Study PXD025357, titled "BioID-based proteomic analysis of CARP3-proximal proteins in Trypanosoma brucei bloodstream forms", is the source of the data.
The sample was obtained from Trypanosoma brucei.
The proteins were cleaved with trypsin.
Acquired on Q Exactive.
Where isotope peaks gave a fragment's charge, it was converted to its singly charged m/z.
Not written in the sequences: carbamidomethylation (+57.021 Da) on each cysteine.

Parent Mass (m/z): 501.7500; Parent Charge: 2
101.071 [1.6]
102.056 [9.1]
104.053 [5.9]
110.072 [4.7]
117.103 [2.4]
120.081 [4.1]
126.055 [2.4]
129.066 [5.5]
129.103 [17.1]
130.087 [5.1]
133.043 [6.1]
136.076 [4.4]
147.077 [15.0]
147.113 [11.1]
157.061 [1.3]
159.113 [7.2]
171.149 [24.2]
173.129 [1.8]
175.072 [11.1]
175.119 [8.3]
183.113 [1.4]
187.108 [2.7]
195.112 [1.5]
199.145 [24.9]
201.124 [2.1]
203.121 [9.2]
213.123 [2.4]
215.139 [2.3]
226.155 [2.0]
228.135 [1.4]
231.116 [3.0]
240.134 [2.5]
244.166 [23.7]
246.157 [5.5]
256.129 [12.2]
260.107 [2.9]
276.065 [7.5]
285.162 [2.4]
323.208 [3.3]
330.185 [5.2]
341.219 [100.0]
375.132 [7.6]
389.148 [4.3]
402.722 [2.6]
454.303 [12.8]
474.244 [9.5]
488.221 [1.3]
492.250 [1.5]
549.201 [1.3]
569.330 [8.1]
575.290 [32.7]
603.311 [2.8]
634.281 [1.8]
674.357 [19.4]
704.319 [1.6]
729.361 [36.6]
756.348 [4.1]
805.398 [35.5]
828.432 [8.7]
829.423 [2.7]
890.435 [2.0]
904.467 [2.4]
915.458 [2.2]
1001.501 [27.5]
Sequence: SSVCDIPPK
Match confidence: 99%
Also possible: none in contention
Modifications: only the fixed ones; Molecular formula: C42H71N11O15S; Mass error: +0.3 ppm; Share of listed intensity explained: 52%; Bond coverage: 8 of 8; From protein: Tubulin beta chain (TB927.1.2330, Q4GYY6); Residues: 351-359; Protein's organism: Trypanosoma brucei; Order taken from the database: none
Fragment annotation:
101.071 [1.6] (n/a)
102.056 [9.1] (n/a)
104.053 [5.9] (n/a)
110.072 [4.7] (n/a)
117.103 [2.4] (n/a)
120.081 [4.1] (n/a)
126.055 [2.4] (n/a)
129.066 [5.5] (n/a)
129.103 [17.1] (y(1)-H2O)
130.087 [5.1] (y(1)-NH3)
133.043 [6.1] (immonium C(cam))
136.076 [4.4] (n/a)
147.077 [15.0] (a(2))
147.113 [11.1] (y(1))
157.061 [1.3] (b(2)-H2O)
159.113 [7.2] (int. SV-CO)
171.149 [24.2] (n/a)
173.129 [1.8] (n/a)
175.072 [11.1] (b(2))
175.119 [8.3] (n/a)
183.113 [1.4] (n/a)
187.108 [2.7] (int. SV)
195.112 [1.5] (int. PP)
199.145 [24.9] (n/a)
201.124 [2.1] (n/a)
203.121 [9.2] (n/a)
213.123 [2.4] (n/a)
215.139 [2.3] (n/a)
226.155 [2.0] (y(2)-H2O)
228.135 [1.4] (n/a)
231.116 [3.0] (n/a)
240.134 [2.5] (n/a)
244.166 [23.7] (y(2))
246.157 [5.5] (n/a)
256.129 [12.2] (b(3)-H2O)
260.107 [2.9] (int. VC)
276.065 [7.5] (int. CD)
285.162 [2.4] (n/a)
323.208 [3.3] (y(3)-H2O)
330.185 [5.2] (n/a)
341.219 [100.0] (y(3))
375.132 [7.6] (int. VCD)
389.148 [4.3] (int. CDI)
402.722 [2.6] (n/a)
454.303 [12.8] (y(4))
474.244 [9.5] (n/a)
488.221 [1.3] (int. VCDI)
492.250 [1.5] (n/a)
549.201 [1.3] (b(5))
569.330 [8.1] (y(5))
575.290 [32.7] (n/a)
603.311 [2.8] (n/a)
634.281 [1.8] (n/a)
674.357 [19.4] (n/a)
704.319 [1.6] (n/a)
729.361 [36.6] (y(6))
756.348 [4.1] (n/a)
805.398 [35.5] (n/a)
828.432 [8.7] (y(7))
829.423 [2.7] (n/a)
890.435 [2.0] (n/a)
904.467 [2.4] (n/a)
915.458 [2.2] (y(8))
1001.501 [27.5] (n/a)